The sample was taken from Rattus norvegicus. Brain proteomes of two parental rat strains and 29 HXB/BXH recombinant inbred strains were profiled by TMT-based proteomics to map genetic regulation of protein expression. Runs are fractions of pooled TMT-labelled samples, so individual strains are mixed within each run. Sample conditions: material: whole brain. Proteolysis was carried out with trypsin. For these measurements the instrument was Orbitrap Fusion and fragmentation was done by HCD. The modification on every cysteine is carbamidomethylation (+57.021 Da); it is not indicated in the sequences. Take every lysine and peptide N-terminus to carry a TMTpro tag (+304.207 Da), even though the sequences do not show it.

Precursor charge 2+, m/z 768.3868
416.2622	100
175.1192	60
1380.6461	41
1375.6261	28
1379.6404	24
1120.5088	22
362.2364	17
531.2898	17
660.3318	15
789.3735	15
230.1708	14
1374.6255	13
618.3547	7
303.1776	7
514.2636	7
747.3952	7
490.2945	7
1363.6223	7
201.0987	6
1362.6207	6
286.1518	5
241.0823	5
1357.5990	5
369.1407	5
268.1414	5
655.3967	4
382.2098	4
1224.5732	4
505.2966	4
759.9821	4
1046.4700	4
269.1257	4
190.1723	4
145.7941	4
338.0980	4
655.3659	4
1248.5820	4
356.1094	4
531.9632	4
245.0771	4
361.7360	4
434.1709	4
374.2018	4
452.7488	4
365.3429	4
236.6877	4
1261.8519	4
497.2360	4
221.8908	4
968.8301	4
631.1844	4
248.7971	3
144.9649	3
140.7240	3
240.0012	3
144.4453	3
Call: GQQEEEDLQR (confidence 99%)
Explained intensity: 53%; Cleavages seen: 9 of 9; Source protein: Ankyrin repeat domain 13 family, member D (Predicted) (Ankrd13d, A6HYX0); Taxon: Rattus norvegicus; Measured neutral mass: 1534.759 Da; Stretches of unproven order: none
Identified fragments: 175.1192 (y1), 303.1776 (y2), 416.2622 (y3), 531.2898 (y4), 660.3318 (y5), 789.3735 (y6), 1046.4700 (y8), 362.2364 (b1), 490.2945 (b2), 618.3547 (b3), 747.3952 (b4), 1120.5088 (b7), 286.1518 (y2-17), 514.2636 (y4-17), 245.0771 (int. ED)